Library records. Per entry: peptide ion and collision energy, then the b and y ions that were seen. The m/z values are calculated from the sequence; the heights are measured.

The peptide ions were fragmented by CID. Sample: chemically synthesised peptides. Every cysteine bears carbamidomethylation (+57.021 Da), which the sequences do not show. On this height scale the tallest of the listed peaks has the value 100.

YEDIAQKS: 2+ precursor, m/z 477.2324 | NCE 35
234.1448	12	y2
293.1132	50	b2
362.2034	8	y3
408.1401	21	b3
424.7111	17	b7++
433.2405	39	y4
521.2242	13	b4
546.3246	13	y5
592.2613	11	b5
661.3515	100	y6
720.3199	25	b6
790.3941	8	y7
848.4149	6	b7

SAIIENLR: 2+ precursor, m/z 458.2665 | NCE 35
159.0764	10	b2
175.1190	3	y1
272.1605	42	b3
288.2030	4	y2
379.2320	82	y6++
385.2445	27	b4
402.2459	15	y3
414.7505	2	y7++
514.2871	7	b5
531.2885	64	y4
628.3301	2	b6
644.3726	100	y5
741.4141	2	b7
757.4567	35	y6

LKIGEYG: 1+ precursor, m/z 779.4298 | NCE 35
239.1026	5	y2
242.1863	8	b2
355.2704	21	b3
368.1452	2	y3
412.2918	8	b4
425.1667	2	y4
538.2507	60	y5
541.3344	67	b5
666.3457	10	y6
704.3978	100	b6

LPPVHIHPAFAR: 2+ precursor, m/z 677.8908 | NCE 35
211.1441	2	b2
308.1969	2	b3
393.2245	14	y3
406.2323	8	y7++
407.2653	7	b4
464.2616	1	y4
474.7617	12	y8++
481.7822	15	b9++
524.2960	1	y9++
544.3242	12	b5
555.3163	1	b10++
561.3143	23	y5
572.8223	54	y10++
590.8349	2	b11++
621.3488	100	y11++
657.4083	25	b6
698.3733	44	y6
794.4672	16	b7
811.4573	22	y7
891.5200	5	b8
948.5162	22	y8
1047.5847	15	y9
1144.6375	38	y10
1180.6626	2	b11

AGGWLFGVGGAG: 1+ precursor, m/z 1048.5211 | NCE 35
417.2092	4	y6
485.2507	4	b5
564.2776	20	y7
632.3191	22	b6
677.3617	9	y8
689.3406	13	b7
788.4090	91	b8
845.4304	20	b9
863.4410	3	y9
902.4519	19	b10
920.4625	5	y10
973.4890	100	b11

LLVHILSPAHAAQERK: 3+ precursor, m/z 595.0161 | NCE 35
227.1754	12	b2
280.6612	2	y4++
303.2139	9	y2
316.1797	2	y5++
326.2438	2	b3
351.6983	2	y6++
420.2278	14	y7++
432.2565	4	y3
455.7463	2	y8++
463.3027	22	b4
472.8000	4	b9++
504.2727	28	y9++
541.3295	35	b10++
547.7887	46	y10++
560.3151	10	y4
576.3868	100	b5
604.3307	77	y11++
612.3666	6	b12++
631.3522	20	y5
660.8727	93	y12++
676.3959	4	b13++
689.4709	11	b6
702.3893	19	y6
729.4022	89	y13++
740.9172	17	b14++
776.5029	7	b7
778.9364	43	y14++
818.9677	4	b15++
835.4785	2	y15++
839.4482	4	y7
910.4854	2	y8
944.5928	12	b9
1007.5381	4	y9
1094.5702	1	y10
1207.6542	2	y11

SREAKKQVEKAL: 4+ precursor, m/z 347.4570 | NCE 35
132.1019	3	y1
244.1404	5	b2
309.8505	4	b8+++
331.2340	11	y3
338.8817	100	y9+++
350.7086	1	b6++
373.1830	28	b3
395.5630	11	b10+++
408.2529	4	y7++
414.7379	4	b7++
419.2421	33	b11+++
433.9296	3	y11+++
444.2201	1	b4
460.2766	4	y4
464.2722	1	b8++
472.3004	3	y8++
528.7935	3	b9++
572.3151	3	b5
592.8409	3	b10++

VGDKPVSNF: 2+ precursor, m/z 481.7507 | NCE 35
157.0972	12	b2
166.0863	42	y1
249.1396	25	b5++
272.1241	11	b3
280.1292	31	y2
298.6738	3	b6++
342.1898	3	b7++
346.1923	5	y6++
367.1612	39	y3
399.2112	91	b8++
400.2191	31	b4
403.7058	8	y7++
432.2165	8	y8++
466.2296	11	y4
497.2718	8	b5
563.2824	30	y5
596.3402	84	b6
683.3723	70	b7
691.3774	12	y6
797.4152	100	b8
806.4043	41	y7
863.4258	41	y8

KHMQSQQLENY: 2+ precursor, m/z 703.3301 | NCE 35
266.1612	8	b2
296.1241	23	y2
397.2016	13	b3
425.1667	8	y3
434.7083	4	b7++
491.2504	15	b8++
525.2602	15	b4
538.2507	13	y4
555.7717	53	b9++
612.2922	100	b5
639.2826	4	y10++
666.3093	13	y5
740.3508	22	b6
794.3679	5	y6
868.4094	37	b7
881.4000	11	y7
981.4935	52	b8
1009.4585	10	y8
1110.5360	70	b9
1140.4990	13	y9
1224.5790	2	b10
1277.5579	2	y10

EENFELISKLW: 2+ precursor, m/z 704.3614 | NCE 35
205.0972	12	y1
259.0925	2	b2
318.1812	28	y2
373.1354	2	b3
446.2762	16	y3
520.2038	4	b4
533.3082	58	y4
545.7744	23	b9++
602.3164	16	b10++
646.3923	31	y5
649.2464	7	b5
759.4763	19	y6
762.3304	14	b6
875.4146	28	b7
888.5189	13	y7
962.4465	14	b8
1035.5874	4	y8
1090.5415	47	b9
1149.6302	5	y9
1203.6256	100	b10

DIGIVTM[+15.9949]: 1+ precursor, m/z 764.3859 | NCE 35
229.1183	2	b2
267.1009	17	y2
286.1397	15	b3
366.1693	40	y3
399.2238	37	b4
479.2534	6	y4
498.2922	100	b5
536.2748	23	y5
599.3399	83	b6
649.3589	3	y6

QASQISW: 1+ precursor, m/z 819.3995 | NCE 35
287.1350	11	b3
292.1292	1	y2
405.2133	10	y3
415.1936	18	b4
528.2776	100	b5
533.2719	7	y4
615.3097	69	b6
620.3038	14	y5
691.3409	1	y6

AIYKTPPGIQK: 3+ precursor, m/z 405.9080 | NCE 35
185.1284	9	b2
320.1949	4	y6++
337.6972	3	b6++
386.2236	1	b7++
434.7662	2	y8++
445.2769	3	y4
516.2979	100	y9++
542.3297	4	y5
572.8398	2	y10++
577.3344	1	b5
639.3824	2	y6
740.4301	2	y7

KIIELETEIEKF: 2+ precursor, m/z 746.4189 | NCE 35
242.1863	3	b2
294.1812	17	y2
355.2704	8	b3
423.2238	8	y3
448.2240	1	y7++
484.3130	8	b4
536.3079	12	y4
569.2874	4	y9++
597.3970	21	b5
599.8319	1	b10++
663.8794	11	b11++
665.3505	7	y5
682.3714	1	y11++
726.4396	21	b6
766.3981	21	y6
827.4873	7	b7
895.4407	28	y7
956.5299	31	b8
1008.5248	31	y8
1069.6140	52	b9
1137.5674	28	y9
1198.6565	100	b10
1250.6515	60	y10
1326.7515	4	b11
1363.7355	29	y11